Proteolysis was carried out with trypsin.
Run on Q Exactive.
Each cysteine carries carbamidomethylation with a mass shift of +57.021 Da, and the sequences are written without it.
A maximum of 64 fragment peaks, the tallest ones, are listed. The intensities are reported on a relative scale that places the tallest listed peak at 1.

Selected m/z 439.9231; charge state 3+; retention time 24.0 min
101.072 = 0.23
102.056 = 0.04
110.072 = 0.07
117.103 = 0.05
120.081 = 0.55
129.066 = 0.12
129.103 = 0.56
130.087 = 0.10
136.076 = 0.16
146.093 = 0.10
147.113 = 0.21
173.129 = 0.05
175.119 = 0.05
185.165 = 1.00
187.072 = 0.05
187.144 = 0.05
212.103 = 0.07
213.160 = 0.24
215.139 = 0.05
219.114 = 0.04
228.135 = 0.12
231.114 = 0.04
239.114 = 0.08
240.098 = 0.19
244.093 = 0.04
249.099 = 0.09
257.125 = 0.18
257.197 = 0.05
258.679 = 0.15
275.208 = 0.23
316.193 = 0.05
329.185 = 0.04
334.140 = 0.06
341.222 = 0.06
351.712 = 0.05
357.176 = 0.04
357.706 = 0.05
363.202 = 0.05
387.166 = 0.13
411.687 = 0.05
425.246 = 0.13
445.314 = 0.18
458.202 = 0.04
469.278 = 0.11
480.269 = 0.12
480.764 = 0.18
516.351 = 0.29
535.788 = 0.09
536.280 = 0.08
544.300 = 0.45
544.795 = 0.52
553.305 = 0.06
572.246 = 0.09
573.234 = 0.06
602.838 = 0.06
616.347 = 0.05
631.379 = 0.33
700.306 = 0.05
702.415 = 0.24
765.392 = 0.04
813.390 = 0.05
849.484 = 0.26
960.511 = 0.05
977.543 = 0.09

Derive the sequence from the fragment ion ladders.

The precursor, m/z 439.9231 with charge state 3+, has neutral mass 1316.747 Da.

y series | from C-terminus | start H2O + H+ (19.018):
y1 147.113: +128.095 = K
y2 275.208: +128.095 = K
y4 445.314: +170.106 = a gap, perhaps A + V, or G + L/I
y5 516.351: +71.037 = A
y6 631.379: +115.028 = D
y7 702.415: +71.036 = A
y8 849.484: +147.069 = F
y9 977.543: +128.059 = Q
How far from the last y ion to MH+? 340.21 = an open gap

From a start of one proton (1.007), the b ions read from the N-terminal end:
b2 213.160: +212.153 = a gap, perhaps L/I + V
b3 341.222: +128.062 = Q
b4 469.278: +128.056 = Q
b5 616.347: +147.069 = F

So far the sequence reads <gap 212.153>QQFADA<gap 170.106>KK, with masses in place of the unread parts.

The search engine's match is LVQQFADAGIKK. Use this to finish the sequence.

Gap 212.153 -> LV (212.152)
Gap 170.106 -> GI (170.106)
Calculated mass 1316.745 Da; observed 1316.747 Da.

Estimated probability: 0.99
Fragment assignments: Q immonium 101.072, F immonium 120.081, AG internal 129.066, y1-H2O+ 129.103, y1-NH3+ 130.087, y1+ 147.113, a2+ 185.165, AD internal 187.072, b2+ 213.160, FA internal 219.114, VQ internal 228.135, DAG internal 244.093, QQ internal 257.125, y2-H2O+ 257.197, y5++ 258.679, y2+ 275.208, y6++ 316.193, FAD internal 334.140, b3+ 341.222, y7++ 351.712, DAGI internal 357.176, y8++ 425.246, y4+ 445.314, b4+ 469.278, y9-H2O++ 480.269, y9-NH3++ 480.764, y5+ 516.351, y10-H2O++ 544.300, y10-NH3++ 544.795, y10++ 553.305, y11++ 602.838, b5+ 616.347, y6+ 631.379, y7+ 702.415, y8+ 849.484, y9-NH3+ 960.511, y9+ 977.543